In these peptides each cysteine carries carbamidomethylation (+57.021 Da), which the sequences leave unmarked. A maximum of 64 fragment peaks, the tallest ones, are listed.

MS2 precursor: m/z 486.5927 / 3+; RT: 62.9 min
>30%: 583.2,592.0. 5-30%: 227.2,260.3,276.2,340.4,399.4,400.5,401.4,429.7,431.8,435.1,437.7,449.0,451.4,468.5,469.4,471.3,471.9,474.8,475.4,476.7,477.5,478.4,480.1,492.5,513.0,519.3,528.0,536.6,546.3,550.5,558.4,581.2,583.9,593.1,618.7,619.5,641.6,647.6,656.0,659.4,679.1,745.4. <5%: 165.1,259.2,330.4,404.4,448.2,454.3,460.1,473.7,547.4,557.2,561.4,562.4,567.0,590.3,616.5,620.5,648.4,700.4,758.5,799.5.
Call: FQQAPQVLFSHR - 99%
Modified residues: none
Molecular formula: C67H100N20O17
Calculated mass: 1456.7575 Da
Precursor error: -0.9 ppm
Bond coverage: 7 of 11
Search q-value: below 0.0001
Residues whose order the peaks leave open: P5-Q6, F9-R12
Identified fragments: 276.2 b2+, 437.7 y11+++, 475.4 b4+, 528.0 y9++, 546.3 y4+, 547.4 y4+ isotope, 592.0 y10++, 656.0 y11++, 659.4 y5+, 700.4 b6+, 758.5 y6+, 799.5 b7+

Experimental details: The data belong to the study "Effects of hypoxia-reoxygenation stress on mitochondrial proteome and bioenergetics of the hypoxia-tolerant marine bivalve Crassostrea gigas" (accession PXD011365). The biological material was derived from Magallana gigas. Experimental condition: material: gill mitochondria; extract: phosphoprotein-enriched mitochondrial proteins. Digestion was done with trypsin. Fragmentation: CID. Expect fragment mass errors of up to 0.5 m/z.